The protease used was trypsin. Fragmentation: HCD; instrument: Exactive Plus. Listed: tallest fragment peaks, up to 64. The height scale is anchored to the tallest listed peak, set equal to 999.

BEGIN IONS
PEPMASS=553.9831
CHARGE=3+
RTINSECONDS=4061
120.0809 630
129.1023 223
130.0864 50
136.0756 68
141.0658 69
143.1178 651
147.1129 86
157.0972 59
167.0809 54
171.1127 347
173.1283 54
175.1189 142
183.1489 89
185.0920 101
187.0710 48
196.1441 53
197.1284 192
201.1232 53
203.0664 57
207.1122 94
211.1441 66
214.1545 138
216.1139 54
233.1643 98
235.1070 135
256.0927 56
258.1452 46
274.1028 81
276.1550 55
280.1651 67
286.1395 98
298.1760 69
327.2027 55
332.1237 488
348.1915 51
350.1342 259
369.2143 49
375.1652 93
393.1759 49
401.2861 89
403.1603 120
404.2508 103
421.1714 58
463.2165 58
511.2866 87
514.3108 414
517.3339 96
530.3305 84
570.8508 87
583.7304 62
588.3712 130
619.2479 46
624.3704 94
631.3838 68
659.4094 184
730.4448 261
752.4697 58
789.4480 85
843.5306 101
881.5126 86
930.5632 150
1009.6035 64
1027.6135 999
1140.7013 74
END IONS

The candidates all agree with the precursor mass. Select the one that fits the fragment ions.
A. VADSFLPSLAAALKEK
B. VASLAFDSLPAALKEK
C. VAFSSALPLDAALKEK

It's A: VADSFLPSLAAALKEK. Compare the matched b and y ions: 15 for A, 8 for B and 7 for C.

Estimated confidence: 99%
Ions assigned: immonium F (120.0809), y1-H2O (129.1023), y1-NH3 (130.0864), a2 (143.1178), y1 (147.1129), int PS-CO (157.0972), int PS-H2O (167.0809), b2 (171.1127), int SL-CO (173.1283), int LP-CO (183.1489), int PS (185.0920), int AD (187.0710), int SL (201.1232), int DS (203.0664), int SF-CO (207.1122), int LP (211.1441), int SF (235.1070), int ADS-H2O (256.0927), a3 (258.1452), int ADS (274.1028), y2 (276.1550), int LPS-H2O (280.1651), b3 (286.1395), int LPS (298.1760), int LAAA (327.2027), int DSF-H2O (332.1237), int SFL (348.1915), int DSF (350.1342), int PSLA (369.2143), y3 (404.2508), int ADSF (421.1714), int DSFL (463.2165), int PSLAAA (511.2866), y10(2+) (514.3108), y4 (517.3339), y11(2+) (570.8508), y5 (588.3712), y6 (659.4094), y7 (730.4448), y8 (843.5306), y9 (930.5632), y10-H2O (1009.6035), y10 (1027.6135), y11 (1140.7013)